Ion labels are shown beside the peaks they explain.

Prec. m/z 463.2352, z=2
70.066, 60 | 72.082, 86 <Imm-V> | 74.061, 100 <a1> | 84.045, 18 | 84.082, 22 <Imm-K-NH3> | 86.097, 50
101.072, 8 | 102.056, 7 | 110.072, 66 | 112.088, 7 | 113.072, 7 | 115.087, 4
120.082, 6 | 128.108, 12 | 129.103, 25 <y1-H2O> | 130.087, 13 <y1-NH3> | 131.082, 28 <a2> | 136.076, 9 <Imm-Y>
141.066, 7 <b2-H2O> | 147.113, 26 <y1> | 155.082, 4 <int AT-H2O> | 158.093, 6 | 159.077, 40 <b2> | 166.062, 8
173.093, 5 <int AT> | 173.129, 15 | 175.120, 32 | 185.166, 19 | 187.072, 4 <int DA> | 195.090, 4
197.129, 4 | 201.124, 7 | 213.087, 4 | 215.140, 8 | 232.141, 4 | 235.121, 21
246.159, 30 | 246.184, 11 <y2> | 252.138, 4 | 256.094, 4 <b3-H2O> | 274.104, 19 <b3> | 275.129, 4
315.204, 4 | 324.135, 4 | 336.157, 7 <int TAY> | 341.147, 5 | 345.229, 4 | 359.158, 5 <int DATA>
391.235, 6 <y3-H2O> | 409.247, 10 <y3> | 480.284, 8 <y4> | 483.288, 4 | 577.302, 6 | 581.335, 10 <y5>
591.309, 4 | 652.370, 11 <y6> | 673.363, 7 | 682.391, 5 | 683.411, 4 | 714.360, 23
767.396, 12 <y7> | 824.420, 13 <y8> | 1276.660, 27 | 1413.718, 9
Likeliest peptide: TGDATAYVK
Confidence: 99%
Could also be: none found
Chemical formula: C40H64N10O15
Precursor mass error: +0.6 ppm
Source protein: citrate synthase (unknown stereospecificity) (citA3, A0ABY3Z0Q5)
Protein's organism: Streptomyces rimosus

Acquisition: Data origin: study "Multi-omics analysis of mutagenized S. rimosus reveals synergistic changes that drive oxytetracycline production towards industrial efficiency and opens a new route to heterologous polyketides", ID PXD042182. Sample source (organism): Streptomyces rimosus subsp. rimosus. The proteins underwent trypsin digestion. Instrument: Q Exactive HF. Fragment m/z values are singly charged equivalents where a charge could be assigned, and as recorded otherwise.